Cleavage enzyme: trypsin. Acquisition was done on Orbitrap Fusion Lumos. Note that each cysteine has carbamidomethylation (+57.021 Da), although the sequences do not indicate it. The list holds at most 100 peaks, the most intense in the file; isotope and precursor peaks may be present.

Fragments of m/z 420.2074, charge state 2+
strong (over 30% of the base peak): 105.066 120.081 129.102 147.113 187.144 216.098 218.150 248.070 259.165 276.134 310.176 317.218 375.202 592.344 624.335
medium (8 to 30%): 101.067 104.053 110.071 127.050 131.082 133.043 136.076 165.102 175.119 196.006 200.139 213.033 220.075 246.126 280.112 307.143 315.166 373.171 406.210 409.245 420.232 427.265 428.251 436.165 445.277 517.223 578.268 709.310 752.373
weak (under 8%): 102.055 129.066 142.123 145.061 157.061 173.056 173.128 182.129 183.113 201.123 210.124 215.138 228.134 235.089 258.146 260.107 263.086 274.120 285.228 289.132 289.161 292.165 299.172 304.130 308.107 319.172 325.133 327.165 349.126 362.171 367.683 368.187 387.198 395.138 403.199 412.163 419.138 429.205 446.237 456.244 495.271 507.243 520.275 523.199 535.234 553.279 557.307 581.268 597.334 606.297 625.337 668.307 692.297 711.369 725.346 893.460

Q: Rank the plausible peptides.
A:
1. SCFQVAK, probability 99%

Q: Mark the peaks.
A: 147.11: y1, 218.15: y2, 317.22: y3, 445.28: y4, 592.34: y5, 752.37: y6, 248.07: b2, 395.14: b3, 523.20: b4, 129.10: y1-H2O, 200.14: y2-H2O, 201.12: y2-NH3, 427.27: y4-H2O, 428.25: y4-NH3, 220.08: a2, 299.17: internal QVA, 375.20: internal FQV, 436.17: internal CFQ, 446.24: internal FQVA, 535.23: internal CFQV, 120.08: imm. F, 133.04: imm. C(cam)

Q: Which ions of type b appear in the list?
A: b2, b3 and b4.

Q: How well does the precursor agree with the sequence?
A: Taking 420.2076 as the calculated m/z, the error equals -0.6 ppm.

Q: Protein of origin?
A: Uncharacterized protein (g.26113, A0A1B6GZT3, Cuerna arida), residues 109 to 115; number of other genes with the same peptide: 1.

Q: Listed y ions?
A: y1, y2, y3, y4, y5 and y6.